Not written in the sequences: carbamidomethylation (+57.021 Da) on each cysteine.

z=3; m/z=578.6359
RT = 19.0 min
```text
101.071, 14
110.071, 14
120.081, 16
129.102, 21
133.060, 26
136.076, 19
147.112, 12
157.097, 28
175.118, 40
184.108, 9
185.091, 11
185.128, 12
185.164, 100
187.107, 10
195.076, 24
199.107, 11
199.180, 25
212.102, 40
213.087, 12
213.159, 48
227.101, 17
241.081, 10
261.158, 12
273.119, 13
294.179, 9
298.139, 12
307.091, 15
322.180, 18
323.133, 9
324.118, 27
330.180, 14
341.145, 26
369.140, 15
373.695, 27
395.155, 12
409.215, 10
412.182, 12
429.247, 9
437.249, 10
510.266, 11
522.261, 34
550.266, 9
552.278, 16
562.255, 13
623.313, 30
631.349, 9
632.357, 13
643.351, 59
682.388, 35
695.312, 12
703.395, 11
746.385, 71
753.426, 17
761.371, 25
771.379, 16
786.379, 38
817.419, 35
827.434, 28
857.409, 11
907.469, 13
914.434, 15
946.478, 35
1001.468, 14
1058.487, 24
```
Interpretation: LVLGDHGSQPSPSNVAR (fairly high, 90%)
Chemical formula: C73H120N24O25 | Precursor error: +0.1 ppm | Backbone bonds with an ion: 4 of 16 | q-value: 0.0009 | Neutral mass: 1732.886 Da | Stretches of unproven order: L1-V2, L3-Q9, P10-S11, P12-A16
Labelled peaks: 101.071 (imm(Q)), 110.071 (imm(H)), 175.118 (y1), 185.164 (a2), 213.159 (b2), 273.119 (internal-GSQ), 322.180 (y6(2+)), 643.351 (y6), 761.371 (y15(2+)), 771.379 (b16-18(2+)), 827.434 (y8), 907.469 (b9)

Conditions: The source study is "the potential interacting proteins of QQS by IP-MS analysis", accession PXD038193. The sample was obtained from Arabidopsis thaliana. Digest: trypsin. Instrument used: LTQ. Fragmentation used: HCD.